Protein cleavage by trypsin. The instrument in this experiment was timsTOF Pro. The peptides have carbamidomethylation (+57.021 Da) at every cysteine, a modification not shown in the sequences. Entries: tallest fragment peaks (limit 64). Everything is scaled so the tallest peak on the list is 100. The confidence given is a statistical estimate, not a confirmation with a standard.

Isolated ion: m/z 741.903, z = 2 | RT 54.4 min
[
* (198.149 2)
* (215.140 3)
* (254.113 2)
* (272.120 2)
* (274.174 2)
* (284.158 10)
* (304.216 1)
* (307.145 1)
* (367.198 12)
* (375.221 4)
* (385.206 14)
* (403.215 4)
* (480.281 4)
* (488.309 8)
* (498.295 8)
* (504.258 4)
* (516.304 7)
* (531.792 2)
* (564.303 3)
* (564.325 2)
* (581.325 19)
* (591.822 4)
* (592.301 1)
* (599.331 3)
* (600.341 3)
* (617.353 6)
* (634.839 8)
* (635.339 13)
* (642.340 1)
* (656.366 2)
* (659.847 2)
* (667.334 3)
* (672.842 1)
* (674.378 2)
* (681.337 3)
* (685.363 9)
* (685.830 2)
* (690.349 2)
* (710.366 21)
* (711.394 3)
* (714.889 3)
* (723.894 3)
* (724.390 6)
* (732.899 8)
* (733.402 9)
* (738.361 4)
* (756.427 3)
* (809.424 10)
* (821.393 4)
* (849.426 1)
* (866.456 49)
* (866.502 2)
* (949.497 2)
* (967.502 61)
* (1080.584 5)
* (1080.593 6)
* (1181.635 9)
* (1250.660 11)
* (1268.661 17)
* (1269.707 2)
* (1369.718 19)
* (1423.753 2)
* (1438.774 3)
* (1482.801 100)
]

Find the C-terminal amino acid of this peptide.
Lysine (K).

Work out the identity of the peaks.
p	1482.801
y8	967.502
y7	866.456
y5	710.366
y12	1369.718
y4	581.325
y11	1268.661
b4-H2O	385.206
y11^2 iso1	635.339
y11-H2O	1250.660
b3-H2O	284.158
y10	1181.635
p-H2O^2 iso1	733.402
y12^2	685.363
b5-H2O	498.295
y11^2	634.839
p-H2O^2	732.899
a5	488.309
b5	516.304
b6	617.353
y9	1080.584
b4	403.215
b2	215.140
y4-NH3	564.303
y8-H2O	949.497
b7-H2O	656.366
b7	674.378
y9-H2O^2	531.792
b12-H2O^2	659.847
a3	274.174
y7-NH3	849.426

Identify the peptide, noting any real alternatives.
* LTSTITGVEMFRK, 99%

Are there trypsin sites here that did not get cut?
It contains 1, located after R12.

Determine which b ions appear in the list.
b2, b4, b5, b6 and b7.